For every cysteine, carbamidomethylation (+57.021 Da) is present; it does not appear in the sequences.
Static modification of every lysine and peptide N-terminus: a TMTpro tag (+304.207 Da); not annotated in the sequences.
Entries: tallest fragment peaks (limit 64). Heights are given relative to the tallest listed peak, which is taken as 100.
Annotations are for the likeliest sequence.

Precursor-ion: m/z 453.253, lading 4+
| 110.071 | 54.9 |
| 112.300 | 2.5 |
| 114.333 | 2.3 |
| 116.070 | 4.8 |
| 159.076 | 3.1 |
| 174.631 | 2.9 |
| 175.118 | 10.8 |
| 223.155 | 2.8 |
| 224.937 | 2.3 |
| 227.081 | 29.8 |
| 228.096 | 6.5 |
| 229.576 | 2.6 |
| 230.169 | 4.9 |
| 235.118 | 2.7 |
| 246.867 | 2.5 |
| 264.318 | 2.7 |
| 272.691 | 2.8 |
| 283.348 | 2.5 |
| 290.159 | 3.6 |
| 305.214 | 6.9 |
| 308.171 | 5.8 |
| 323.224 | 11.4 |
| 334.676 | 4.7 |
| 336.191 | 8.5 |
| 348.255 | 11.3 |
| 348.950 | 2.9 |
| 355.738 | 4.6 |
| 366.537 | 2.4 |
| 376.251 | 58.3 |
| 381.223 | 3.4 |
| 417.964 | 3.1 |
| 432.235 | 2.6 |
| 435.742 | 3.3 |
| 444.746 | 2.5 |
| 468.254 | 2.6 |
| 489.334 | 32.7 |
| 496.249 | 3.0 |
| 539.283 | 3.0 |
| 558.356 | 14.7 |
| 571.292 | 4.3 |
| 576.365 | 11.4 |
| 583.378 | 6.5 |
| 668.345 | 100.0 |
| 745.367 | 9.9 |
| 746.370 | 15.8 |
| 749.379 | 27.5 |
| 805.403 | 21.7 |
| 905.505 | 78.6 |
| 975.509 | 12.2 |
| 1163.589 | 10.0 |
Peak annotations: 175.118: y1, 571.292: y5, 668.345: y6, 334.676: y6^2, 805.403: y7, 975.509: y9, 1163.589: y11, 376.251: b1, 489.334: b2, 576.365: b3, 558.356: b3-H2O, 348.255: a1, 159.076: int SA, 235.118: int HP, 308.171: int GLH, 110.071: H immonium, 305.214: cleaved tag
Possible peptides:
1. ALSASTGLHPSTAHR 0.99
Monoisotopic mass: 1808.9818 Da; Intensity explained: 58%; Backbone bonds with an ion: 9 of 14; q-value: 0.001; Order taken from the database: S5-T6, G7-L8, S11-H14

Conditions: Digestion protease: trypsin. The measurements were made on Orbitrap Exploris 480. The software merged each recognised isotope cluster into one peak at charge 1.